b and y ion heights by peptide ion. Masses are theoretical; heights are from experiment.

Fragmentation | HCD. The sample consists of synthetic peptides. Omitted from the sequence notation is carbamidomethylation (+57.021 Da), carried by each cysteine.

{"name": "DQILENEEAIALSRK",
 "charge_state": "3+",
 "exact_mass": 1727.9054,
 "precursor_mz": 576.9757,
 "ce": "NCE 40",
 "peaks": [[147.113,999,"y_1"],[244.093,980,"b_2"],[252.169,41,"y_4++"],[357.177,184,"b_3"],[390.246,124,"y_3"],[503.330,179,"y_4"],[565.812,46,"y_10++"],[574.367,577,"y_5"],[687.451,236,"y_6"],[758.488,235,"y_7"],[887.531,208,"y_8"],[1016.573,83,"y_9"],[1130.616,103,"y_10"],[1259.659,72,"y_11"]]}

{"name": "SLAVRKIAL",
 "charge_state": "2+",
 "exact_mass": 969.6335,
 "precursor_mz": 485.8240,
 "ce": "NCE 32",
 "peaks": [[132.102,152,"y_1"],[201.123,360,"b_2"],[203.139,197,"y_2"],[272.160,106,"b_3"],[316.223,10,"y_3"],[328.216,9,"b_6++"],[350.247,12,"y_6++"],[384.758,148,"b_7++"],[385.766,213,"y_7++"],[420.277,115,"b_8++"],[442.308,123,"y_8++"],[444.318,19,"y_4"],[527.330,35,"b_5"],[600.419,103,"y_5"],[655.425,274,"b_6"],[699.488,201,"y_6"],[768.509,162,"b_7"],[770.525,999,"y_7"],[839.546,51,"b_8"],[883.609,20,"y_8"]]}

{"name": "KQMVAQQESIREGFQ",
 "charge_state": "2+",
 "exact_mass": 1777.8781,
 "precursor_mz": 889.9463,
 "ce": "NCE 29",
 "peaks": [[147.076,414,"y_1"],[257.161,312,"b_2"],[294.145,88,"y_2"],[351.166,45,"y_3"],[388.201,345,"b_3"],[480.209,72,"y_4"],[487.270,485,"b_4"],[558.307,278,"b_5"],[611.297,39,"y_10++"],[636.310,405,"y_5"],[650.346,74,"b_11++"],[686.365,155,"b_6"],[714.867,114,"b_12++"],[743.378,188,"b_13++"],[749.394,159,"y_6"],[814.424,113,"b_7"],[816.912,807,"b_14++"],[825.899,512,"y_14++"],[836.426,495,"y_7"],[943.467,134,"b_8"],[965.469,450,"y_8"],[1030.499,51,"b_9"],[1093.527,514,"y_9"],[1143.583,62,"b_10"],[1221.586,473,"y_10"],[1292.623,999,"y_11"],[1391.691,366,"y_12"],[1522.732,219,"y_13"]]}

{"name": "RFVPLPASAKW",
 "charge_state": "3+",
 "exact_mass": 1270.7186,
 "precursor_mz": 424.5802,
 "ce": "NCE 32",
 "peaks": [[205.097,32,"y_1"],[250.653,15,"b_4++"],[304.177,68,"b_2"],[330.179,138,"y_6++"],[333.192,96,"y_2"],[403.245,999,"b_3"],[491.261,76,"y_4"],[500.298,35,"b_4"],[562.298,92,"y_5"],[613.382,273,"b_5"],[659.351,171,"y_6"]]}

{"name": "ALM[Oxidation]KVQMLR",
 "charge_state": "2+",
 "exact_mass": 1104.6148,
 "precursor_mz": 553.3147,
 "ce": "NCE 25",
 "peaks": [[175.119,272,"y_1"],[185.128,168,"b_2"],[288.203,105,"y_2"],[332.164,246,"b_3"],[387.736,65,"y_6++"],[419.243,98,"y_3"],[461.254,999,"y_7++"],[517.796,244,"y_8++"],[547.302,476,"y_4"],[559.327,126,"b_5"],[646.370,546,"y_5"],[687.386,75,"b_6"],[774.465,475,"y_6"],[921.501,222,"y_7"]]}

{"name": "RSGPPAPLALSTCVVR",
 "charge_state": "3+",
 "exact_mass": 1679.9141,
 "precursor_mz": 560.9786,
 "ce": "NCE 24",
 "peaks": [[175.119,127,"y_1"],[248.137,28,"b_5++"],[274.187,89,"y_2"],[283.656,45,"b_6++"],[317.671,36,"y_5++"],[332.182,618,"b_7++"],[361.187,75,"y_6++"],[373.256,46,"y_3"],[388.724,337,"b_8++"],[417.729,115,"y_7++"],[424.243,811,"b_9++"],[453.247,45,"y_8++"],[480.785,451,"b_10++"],[524.301,218,"b_11++"],[533.286,272,"y_4"],[558.316,583,"y_10++"],[566.305,999,"b_6"],[634.334,369,"y_5"],[654.840,44,"b_13++"],[721.366,838,"y_6"],[753.909,50,"b_15++"],[776.441,245,"b_8"],[834.450,424,"y_7"],[847.478,503,"b_9"],[905.487,278,"y_8"],[960.562,77,"b_10"],[1018.571,66,"y_9"],[1115.624,30,"y_10"]]}

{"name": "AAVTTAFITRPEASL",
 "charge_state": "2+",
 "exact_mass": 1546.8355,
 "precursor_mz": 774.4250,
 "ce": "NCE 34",
 "peaks": [[132.102,41,"y_1"],[143.081,232,"b_2"],[219.134,97,"y_2"],[242.150,266,"b_3"],[290.171,16,"y_3"],[343.198,145,"b_4"],[419.214,11,"y_4"],[444.245,57,"b_5"],[515.282,68,"b_6"],[516.266,290,"y_5"],[662.351,35,"b_7"],[672.367,235,"y_6"],[773.415,604,"y_7"],[775.435,8,"b_8"],[886.499,559,"y_8"],[1032.584,152,"b_10"],[1033.568,999,"y_9"],[1104.605,591,"y_10"],[1205.652,449,"y_11"],[1258.679,37,"b_12"],[1306.700,409,"y_12"],[1329.716,21,"b_13"],[1405.769,32,"y_13"],[1416.748,7,"b_14"]]}

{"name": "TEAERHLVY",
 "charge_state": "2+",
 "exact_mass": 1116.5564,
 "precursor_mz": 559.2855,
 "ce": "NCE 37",
 "peaks": [[182.081,130,"y_1"],[231.098,243,"b_2"],[281.150,84,"y_2"],[302.135,37,"b_3"],[362.672,360,"b_6++"],[419.214,138,"b_7++"],[468.749,19,"b_8++"],[587.278,322,"b_5"],[687.394,49,"y_5"],[724.337,999,"b_6"],[816.436,77,"y_6"],[837.421,196,"b_7"],[887.473,418,"y_7"],[936.490,23,"b_8"],[1016.516,65,"y_8"]]}

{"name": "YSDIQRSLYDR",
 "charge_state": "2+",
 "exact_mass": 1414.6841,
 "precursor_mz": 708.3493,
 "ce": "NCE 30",
 "peaks": [[175.119,850,"y_1"],[251.103,55,"b_2"],[290.146,26,"y_2"],[366.130,133,"b_3"],[453.209,25,"y_3"],[469.246,25,"y_7++"],[479.214,16,"b_4"],[525.788,999,"y_8++"],[566.293,18,"y_4"],[583.302,111,"y_9++"],[653.325,158,"y_5"],[763.373,80,"b_6"],[963.489,59,"b_8"],[1126.553,85,"b_9"],[1241.580,760,"b_10"]]}

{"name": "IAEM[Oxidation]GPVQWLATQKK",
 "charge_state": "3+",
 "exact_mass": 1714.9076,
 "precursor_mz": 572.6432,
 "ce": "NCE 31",
 "peaks": [[147.113,187,"y_1"],[185.128,540,"b_2"],[275.208,189,"y_2"],[288.179,26,"y_5++"],[314.171,115,"b_3"],[344.721,74,"y_6++"],[403.266,68,"y_3"],[437.761,75,"y_7++"],[461.206,89,"b_4"],[501.790,73,"y_8++"],[504.314,392,"y_4"],[518.228,178,"b_5"],[551.324,28,"y_9++"],[575.351,999,"y_5"],[599.851,211,"y_10++"],[615.281,94,"b_6"],[628.362,703,"y_11++"],[688.435,683,"y_6"],[701.879,503,"y_12++"],[714.349,192,"b_7"],[766.401,449,"y_13++"],[801.919,663,"y_14++"],[842.408,253,"b_8"],[874.515,768,"y_7"],[1002.573,228,"y_8"],[1028.487,111,"b_9"],[1198.694,104,"y_10"],[1255.716,145,"y_11"]]}

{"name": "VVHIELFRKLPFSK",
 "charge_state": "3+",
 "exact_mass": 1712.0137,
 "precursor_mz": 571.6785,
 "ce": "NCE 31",
 "peaks": [[147.113,107,"y_1"],[199.144,156,"b_2"],[234.145,144,"y_2"],[336.203,338,"b_3"],[381.213,17,"y_3"],[438.277,7,"y_7++"],[449.287,36,"b_4"],[478.266,151,"y_4"],[497.795,13,"b_8++"],[511.811,15,"y_8++"],[561.843,25,"b_9++"],[568.353,81,"y_9++"],[578.330,23,"b_5"],[591.350,21,"y_5"],[618.385,42,"b_10++"],[632.874,266,"y_10++"],[666.911,9,"b_11++"],[689.416,622,"y_11++"],[691.414,13,"b_6"],[719.445,13,"y_6"],[740.445,28,"b_12++"],[757.946,999,"y_12++"],[783.961,18,"b_13++"],[807.480,82,"y_13++"],[875.546,5,"y_7"],[1022.615,7,"y_8"],[1135.699,11,"y_9"],[1235.762,8,"b_10"],[1264.741,38,"y_10"],[1377.825,8,"y_11"]]}

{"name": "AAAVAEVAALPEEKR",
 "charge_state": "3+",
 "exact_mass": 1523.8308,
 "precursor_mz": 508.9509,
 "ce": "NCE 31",
 "peaks": [[143.081,533,"b_2"],[175.119,66,"y_1"],[214.119,477,"b_3"],[303.214,97,"y_2"],[313.187,115,"b_4"],[329.680,188,"y_5++"],[384.224,23,"b_5"],[386.222,44,"y_6++"],[421.740,37,"y_7++"],[432.257,38,"y_3"],[457.259,169,"y_8++"],[506.793,222,"y_9++"],[513.267,53,"b_6"],[561.299,32,"y_4"],[571.314,160,"y_10++"],[606.833,618,"y_11++"],[612.335,67,"b_7"],[656.367,189,"y_12++"],[658.352,999,"y_5"],[683.372,40,"b_8"],[691.886,254,"y_13++"],[727.404,41,"y_14++"],[754.409,18,"b_9"],[771.436,250,"y_6"],[842.473,325,"y_7"],[913.510,402,"y_8"],[1012.579,123,"y_9"],[1141.621,39,"y_10"],[1212.658,31,"y_11"]]}

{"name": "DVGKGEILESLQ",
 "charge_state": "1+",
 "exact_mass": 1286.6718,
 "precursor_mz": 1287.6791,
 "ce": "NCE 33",
 "peaks": [[147.076,145,"y_1"],[215.103,115,"b_2"],[260.160,74,"y_2"],[272.124,46,"b_3"],[347.193,49,"y_3"],[400.219,123,"b_4"],[457.241,180,"b_5"],[476.235,53,"y_4"],[586.283,999,"b_6"],[589.319,61,"y_5"],[699.367,862,"b_7"],[702.403,30,"y_6"],[812.451,395,"b_8"],[831.446,10,"y_7"],[888.467,26,"y_8"],[941.494,330,"b_9"],[1016.562,69,"y_9"],[1028.526,238,"b_10"],[1073.584,133,"y_10"],[1141.610,176,"b_11"],[1172.652,101,"y_11"]]}